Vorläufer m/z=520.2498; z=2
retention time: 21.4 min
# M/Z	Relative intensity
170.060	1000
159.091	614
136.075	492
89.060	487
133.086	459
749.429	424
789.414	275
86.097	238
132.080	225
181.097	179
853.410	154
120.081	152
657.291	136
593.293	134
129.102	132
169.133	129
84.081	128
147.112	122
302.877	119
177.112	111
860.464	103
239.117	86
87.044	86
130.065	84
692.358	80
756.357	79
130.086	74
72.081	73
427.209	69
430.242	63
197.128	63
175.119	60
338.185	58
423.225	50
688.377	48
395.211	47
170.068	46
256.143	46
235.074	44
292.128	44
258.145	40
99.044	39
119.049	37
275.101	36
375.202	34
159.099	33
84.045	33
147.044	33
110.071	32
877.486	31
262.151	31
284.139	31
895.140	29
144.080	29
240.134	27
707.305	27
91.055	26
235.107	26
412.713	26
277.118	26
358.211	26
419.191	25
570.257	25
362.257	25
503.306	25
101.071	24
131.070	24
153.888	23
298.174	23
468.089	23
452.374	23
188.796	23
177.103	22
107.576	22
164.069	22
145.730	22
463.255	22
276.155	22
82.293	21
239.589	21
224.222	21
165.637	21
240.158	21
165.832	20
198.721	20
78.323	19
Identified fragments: 72.081 imm. V | 84.045 imm. E-H2O | 84.081 imm. K-NH3 | 120.081 imm. F | 129.102 y1-H2O | 130.086 y1-NH3 | 147.112 y1 | 159.091 imm. W | 256.143 a2 | 258.145 y2-H2O | 276.155 y2 | 277.118 y4-NH3^2 | 284.139 b2 | 395.211 y7-CH4SO^2 | 423.225 y3 | 427.209 y7^2 | 570.257 y4 | 593.293 y5-CH4SO | 657.291 y5 | 692.358 y6-CH4SO | 707.305 int(PVSM(+15.99)FE) | 756.357 y6 | 789.414 y7-CH4SO | 853.410 y7
Leading candidate: WPVSM(+15.99)FEK [99%]
Formula: C49H70N10O13S | Calculated mass: 1038.4845 Da | Mass error: +0.6 ppm | Bond coverage: 7 of 7 | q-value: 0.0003 | Protein match: Glycogen phosphorylase, brain form (Pygb, Q8CI94) | Residues the ladder does not order: none

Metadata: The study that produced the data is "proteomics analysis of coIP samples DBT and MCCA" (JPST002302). Sample: Mus musculus. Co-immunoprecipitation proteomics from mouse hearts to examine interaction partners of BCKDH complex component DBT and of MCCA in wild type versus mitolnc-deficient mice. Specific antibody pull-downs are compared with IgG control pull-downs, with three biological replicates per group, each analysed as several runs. Conditions of this sample: treatment: IgG control pull-down. The proteins had been digested by trypsin. Acquisition details: instrument Q Exactive, fragmentation HCD.